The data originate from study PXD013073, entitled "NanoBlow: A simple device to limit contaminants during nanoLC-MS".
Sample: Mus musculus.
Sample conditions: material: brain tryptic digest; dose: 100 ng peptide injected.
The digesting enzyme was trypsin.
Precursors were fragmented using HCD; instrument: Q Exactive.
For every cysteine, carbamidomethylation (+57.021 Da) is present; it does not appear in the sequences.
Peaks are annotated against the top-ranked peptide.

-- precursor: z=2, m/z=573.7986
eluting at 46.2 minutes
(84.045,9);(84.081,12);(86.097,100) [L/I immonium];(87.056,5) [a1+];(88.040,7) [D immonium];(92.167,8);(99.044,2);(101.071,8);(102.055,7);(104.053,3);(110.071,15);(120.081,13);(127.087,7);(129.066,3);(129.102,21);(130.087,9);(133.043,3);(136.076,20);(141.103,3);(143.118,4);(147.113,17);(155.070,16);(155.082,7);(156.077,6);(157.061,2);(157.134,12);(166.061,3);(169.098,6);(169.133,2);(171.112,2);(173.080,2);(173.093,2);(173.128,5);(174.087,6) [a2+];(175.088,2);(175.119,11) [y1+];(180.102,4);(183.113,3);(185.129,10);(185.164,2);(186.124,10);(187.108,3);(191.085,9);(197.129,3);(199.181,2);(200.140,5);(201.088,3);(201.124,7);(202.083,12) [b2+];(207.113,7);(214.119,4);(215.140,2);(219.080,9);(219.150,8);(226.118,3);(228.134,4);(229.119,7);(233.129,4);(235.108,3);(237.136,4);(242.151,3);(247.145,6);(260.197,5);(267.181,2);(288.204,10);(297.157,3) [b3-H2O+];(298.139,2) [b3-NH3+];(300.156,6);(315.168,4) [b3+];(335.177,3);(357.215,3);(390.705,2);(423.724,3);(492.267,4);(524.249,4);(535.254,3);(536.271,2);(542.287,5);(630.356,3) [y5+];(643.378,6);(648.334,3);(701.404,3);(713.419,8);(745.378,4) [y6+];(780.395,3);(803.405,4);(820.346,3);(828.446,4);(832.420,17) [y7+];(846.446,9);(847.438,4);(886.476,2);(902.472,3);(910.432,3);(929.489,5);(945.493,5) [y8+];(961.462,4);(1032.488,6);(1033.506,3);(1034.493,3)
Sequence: NSLSDLNIDR (likely)
Probable co-eluting peptide: IADPTLAEMGK/2 at m/z 573.30, with y1+ (147.113), b2+ (185.129), b3+ (300.156), y3+ (335.177), y5+ (535.254), y8+ (846.446), y9+ (961.462)